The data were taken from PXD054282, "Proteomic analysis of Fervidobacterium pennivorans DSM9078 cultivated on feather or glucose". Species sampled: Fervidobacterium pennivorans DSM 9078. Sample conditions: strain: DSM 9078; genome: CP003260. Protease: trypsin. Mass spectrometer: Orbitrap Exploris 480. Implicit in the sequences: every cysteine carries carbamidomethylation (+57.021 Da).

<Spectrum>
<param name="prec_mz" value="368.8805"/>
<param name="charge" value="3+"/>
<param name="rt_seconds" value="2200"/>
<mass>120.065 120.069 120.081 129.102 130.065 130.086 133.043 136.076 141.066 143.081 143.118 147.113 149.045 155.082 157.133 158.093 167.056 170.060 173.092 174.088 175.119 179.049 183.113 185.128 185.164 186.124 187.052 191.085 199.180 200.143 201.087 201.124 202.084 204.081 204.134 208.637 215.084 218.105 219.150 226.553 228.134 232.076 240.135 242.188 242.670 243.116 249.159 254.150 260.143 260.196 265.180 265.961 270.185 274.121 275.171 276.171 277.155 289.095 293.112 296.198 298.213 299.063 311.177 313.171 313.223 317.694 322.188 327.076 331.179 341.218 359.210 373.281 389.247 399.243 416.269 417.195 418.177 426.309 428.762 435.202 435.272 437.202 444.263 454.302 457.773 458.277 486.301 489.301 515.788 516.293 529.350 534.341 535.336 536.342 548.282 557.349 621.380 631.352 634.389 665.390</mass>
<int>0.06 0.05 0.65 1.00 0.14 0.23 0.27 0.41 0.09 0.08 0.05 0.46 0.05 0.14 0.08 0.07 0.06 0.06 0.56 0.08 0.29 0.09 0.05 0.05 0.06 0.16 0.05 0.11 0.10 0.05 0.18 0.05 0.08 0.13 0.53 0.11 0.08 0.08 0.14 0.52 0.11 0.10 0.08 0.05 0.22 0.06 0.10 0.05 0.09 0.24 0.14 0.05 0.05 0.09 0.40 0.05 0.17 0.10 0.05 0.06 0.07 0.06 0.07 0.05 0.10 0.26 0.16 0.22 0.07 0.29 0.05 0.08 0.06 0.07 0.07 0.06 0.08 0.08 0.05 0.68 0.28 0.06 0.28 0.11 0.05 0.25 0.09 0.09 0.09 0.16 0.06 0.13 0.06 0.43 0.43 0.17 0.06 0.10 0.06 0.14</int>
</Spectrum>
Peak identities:
147.113	y1
204.134	y2
275.171	y3
435.202	y4
218.105	y4++
548.282	y5
260.143	b2
331.179	b3
444.263	b4
557.349	b5
129.102	y1-H2O
130.086	y1-NH3
186.124	y2-H2O
418.177	y4-NH3
243.116	b2-NH3
313.171	b3-H2O
416.269	a4
529.350	a5
289.095	internal-CAG
298.213	internal-AII
313.223	internal-KAI
426.309	internal-KAII
133.043	C(cam) immonium
What it could be:
  MKAIILCAGK (confident)
PTMs: only the fixed ones
Calculated monoisotopic mass: 1103.6195 Da
From protein: Glucose-1-phosphate thymidylylransferase, long form (Ferpe_1869, H9UEH5)
Taxon: Fervidobacterium pennivorans
Order taken from the database: M1-K2